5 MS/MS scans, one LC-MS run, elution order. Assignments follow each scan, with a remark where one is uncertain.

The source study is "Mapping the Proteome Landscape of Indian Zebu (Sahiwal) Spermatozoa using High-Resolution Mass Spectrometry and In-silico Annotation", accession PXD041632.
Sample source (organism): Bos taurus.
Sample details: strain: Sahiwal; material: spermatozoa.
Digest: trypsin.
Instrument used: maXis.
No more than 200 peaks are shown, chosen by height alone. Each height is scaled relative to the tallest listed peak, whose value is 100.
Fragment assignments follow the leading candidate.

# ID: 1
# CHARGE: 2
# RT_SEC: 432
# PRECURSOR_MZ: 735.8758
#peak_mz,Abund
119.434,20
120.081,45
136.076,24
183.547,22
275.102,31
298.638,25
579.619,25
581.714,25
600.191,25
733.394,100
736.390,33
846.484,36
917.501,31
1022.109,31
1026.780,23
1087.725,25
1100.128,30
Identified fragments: y6 at 733.394; y7 +L at 846.484
Assignment: HNSERLRVDTSR isolated at M+1
Confidence: 0.40
Competing matches: none in contention

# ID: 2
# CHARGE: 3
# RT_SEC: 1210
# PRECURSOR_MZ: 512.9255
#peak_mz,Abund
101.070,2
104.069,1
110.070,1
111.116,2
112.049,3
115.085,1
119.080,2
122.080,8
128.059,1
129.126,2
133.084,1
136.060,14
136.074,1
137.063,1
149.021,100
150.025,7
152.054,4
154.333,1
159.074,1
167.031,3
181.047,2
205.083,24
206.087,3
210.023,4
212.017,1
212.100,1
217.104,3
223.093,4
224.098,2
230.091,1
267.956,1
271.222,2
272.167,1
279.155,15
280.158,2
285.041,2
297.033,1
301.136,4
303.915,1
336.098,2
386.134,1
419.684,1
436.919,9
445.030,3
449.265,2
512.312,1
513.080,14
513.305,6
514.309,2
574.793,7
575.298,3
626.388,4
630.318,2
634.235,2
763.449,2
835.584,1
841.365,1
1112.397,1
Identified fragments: y2 +PR at 272.167; y6 at 626.388; y7 +H at 763.449; y10 2+ +PC[Carbamidomethyl]Q at 574.793; b2 +AS at 159.074; immonium Q at 101.070; immonium H at 110.070; y10 2+ isotope at 575.298
Assignment: ASTQPC[Carbamidomethyl]QHIGALPR isolated at M+1
Confidence: 0.60
Competing matches: ASTQ[Deamidated]PC[Carbamidomethyl]QHIGALPR - 0.05
Deamidation and a 13C precursor both add about 1 Da.

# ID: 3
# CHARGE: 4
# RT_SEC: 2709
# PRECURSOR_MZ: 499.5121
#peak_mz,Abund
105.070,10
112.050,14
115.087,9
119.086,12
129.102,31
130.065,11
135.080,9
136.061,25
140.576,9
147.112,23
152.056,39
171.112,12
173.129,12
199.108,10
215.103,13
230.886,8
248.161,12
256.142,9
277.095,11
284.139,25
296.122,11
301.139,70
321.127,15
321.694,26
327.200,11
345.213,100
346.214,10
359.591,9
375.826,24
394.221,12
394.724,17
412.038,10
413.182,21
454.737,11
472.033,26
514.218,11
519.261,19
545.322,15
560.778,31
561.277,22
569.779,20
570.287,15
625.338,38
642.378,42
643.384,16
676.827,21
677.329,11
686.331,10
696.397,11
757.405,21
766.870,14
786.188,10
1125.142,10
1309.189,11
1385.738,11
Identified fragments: y1 +K at 147.112; y2 +T at 248.161; y3 +P at 345.213; y5 +TV at 545.322; y6 +P at 642.378; y6 2+ at 321.694; y7 +D at 757.405; b5 at 625.338; b7 2+ +PW at 454.737; b8 2+ +E at 519.261; b9 2+ +T at 569.779; b11 2+ +VD at 676.827; y1-H2O at 129.102; y3-H2O at 327.200; b9-H2O 2+ at 560.778; b13-H2O 2+ at 766.870; internal PT-CO at 171.112; internal PT at 199.108; internal VD at 215.103; internal PW-CO at 256.142; internal PW at 284.139; internal EPW at 413.182; y3 isotope at 346.214; b9-H2O 2+ isotope at 561.277; y6 isotope at 643.384; b11 2+ isotope at 677.329
Assignment: KRNPEPWETVDPTVPTK isolated at M+1
Confidence: 0.99
Competing matches: none in contention

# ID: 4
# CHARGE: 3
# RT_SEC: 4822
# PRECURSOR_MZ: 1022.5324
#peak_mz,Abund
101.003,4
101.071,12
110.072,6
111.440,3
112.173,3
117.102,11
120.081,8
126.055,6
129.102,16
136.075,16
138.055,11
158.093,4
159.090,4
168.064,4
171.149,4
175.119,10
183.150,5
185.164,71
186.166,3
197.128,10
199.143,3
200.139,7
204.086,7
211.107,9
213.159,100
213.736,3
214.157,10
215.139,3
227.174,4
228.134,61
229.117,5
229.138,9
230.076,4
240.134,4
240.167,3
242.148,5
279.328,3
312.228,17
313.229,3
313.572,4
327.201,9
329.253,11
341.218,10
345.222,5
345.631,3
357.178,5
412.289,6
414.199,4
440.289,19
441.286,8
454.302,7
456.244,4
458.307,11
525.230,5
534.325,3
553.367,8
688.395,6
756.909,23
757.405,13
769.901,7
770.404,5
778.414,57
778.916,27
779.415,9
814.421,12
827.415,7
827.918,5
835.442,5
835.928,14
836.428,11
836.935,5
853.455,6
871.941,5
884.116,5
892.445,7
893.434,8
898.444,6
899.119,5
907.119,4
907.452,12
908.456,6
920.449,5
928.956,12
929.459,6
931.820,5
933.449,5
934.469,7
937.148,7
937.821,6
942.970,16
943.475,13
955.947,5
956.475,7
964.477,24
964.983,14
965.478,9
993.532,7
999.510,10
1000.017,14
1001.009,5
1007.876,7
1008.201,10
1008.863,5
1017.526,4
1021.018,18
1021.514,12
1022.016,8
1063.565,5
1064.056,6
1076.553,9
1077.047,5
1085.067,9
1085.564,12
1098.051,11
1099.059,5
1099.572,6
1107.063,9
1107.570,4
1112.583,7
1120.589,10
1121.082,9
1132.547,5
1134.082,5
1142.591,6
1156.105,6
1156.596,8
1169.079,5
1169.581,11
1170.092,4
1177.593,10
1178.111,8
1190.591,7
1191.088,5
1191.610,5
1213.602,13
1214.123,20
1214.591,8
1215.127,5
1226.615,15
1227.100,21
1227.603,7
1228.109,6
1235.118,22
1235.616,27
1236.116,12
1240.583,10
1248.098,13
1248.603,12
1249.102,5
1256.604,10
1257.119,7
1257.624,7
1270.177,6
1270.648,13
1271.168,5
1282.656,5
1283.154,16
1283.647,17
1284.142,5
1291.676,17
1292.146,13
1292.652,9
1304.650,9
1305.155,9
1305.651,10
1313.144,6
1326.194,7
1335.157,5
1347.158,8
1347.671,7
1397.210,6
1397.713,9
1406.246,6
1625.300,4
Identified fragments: y5 at 688.395; y20 2+ at 1214.123; y22 2+ +PT at 1313.144; b2 +VL at 213.159; b3 +N at 327.201; b4 +L at 440.289; y1-H2O at 129.102; y9-NH3 at 1177.593; y22-NH3 2+ at 1304.650; a2 at 185.164; a4 at 412.289; internal LNL at 341.218; immonium F at 120.081; immonium W at 159.090; a2 isotope at 186.166; y22-NH3 2+ isotope at 1305.155; y22-NH3 2+ 2nd isotope at 1305.651
Assignment: VLNLPTDLFNSVMNVGRFTEEIEWLK isolated at M+1
Confidence: 0.50
Competing matches: none in contention

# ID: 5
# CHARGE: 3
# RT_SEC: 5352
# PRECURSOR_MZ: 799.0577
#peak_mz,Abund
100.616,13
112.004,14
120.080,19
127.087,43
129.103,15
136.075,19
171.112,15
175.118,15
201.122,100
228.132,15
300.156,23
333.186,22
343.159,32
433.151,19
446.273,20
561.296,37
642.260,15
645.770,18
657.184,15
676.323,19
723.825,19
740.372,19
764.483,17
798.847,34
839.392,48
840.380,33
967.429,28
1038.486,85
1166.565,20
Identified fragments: y1 +R at 175.118; y3 +AS at 333.186; y4 +I at 446.273; y5 +D at 561.296; y6 +D at 676.323; y7 +Y at 839.392; y9 +AQ at 1038.486; y10 +K at 1166.565; y13 2+ +AEI at 740.372; b3 +DLN at 343.159; a2 at 201.122; internal VA at 171.112; internal LN at 228.132; internal VAE at 300.156; immonium Y at 136.075
Assignment: DLNMDNIVAEIKAQYDDIASR isolated at M+1
Confidence: 0.90
Competing matches: DLNMDN[Deamidated]IVAEIKAQYDDIASR - 0.05
Deamidation and a 13C precursor both add about 1 Da.